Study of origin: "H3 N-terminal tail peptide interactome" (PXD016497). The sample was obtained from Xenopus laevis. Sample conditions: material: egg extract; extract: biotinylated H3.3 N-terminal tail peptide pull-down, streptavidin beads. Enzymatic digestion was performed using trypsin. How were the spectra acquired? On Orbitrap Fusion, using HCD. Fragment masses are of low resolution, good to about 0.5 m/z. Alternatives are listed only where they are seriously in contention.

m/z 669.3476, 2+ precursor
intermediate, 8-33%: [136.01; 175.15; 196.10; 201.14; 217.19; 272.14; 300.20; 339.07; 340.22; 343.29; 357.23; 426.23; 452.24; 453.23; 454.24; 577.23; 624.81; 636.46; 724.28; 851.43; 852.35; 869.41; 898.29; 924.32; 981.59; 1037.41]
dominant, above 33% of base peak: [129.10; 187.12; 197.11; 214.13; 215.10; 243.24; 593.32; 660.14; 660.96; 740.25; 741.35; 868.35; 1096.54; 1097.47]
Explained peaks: 175.15 (y(1)) | 272.14 (y(2)) | 343.29 (y(3)) | 593.32 (y(5)) | 740.25 (y(6)) | 868.35 (y(7)) | 981.59 (y(8)) | 1096.54 (y(9)) | 357.23 (b(3)) | 851.43 (y(7)-17) | 339.07 (b(3)-18) | 452.24 (b(4)-18) | 453.23 (b(4)-17) | 214.13 (a(2)) | 660.14 (p-18^2) | 136.01 (imm(Y)) | 741.35 (y(6) iso1) | 869.41 (y(7) iso1)
Suggested sequence: QIDIQFSYAPR
Estimated confidence: 99%
Close rivals: none
Elemental formula: C61H92N16O18
Mass error: +2.3 ppm
Bonds covered: 8 of 10
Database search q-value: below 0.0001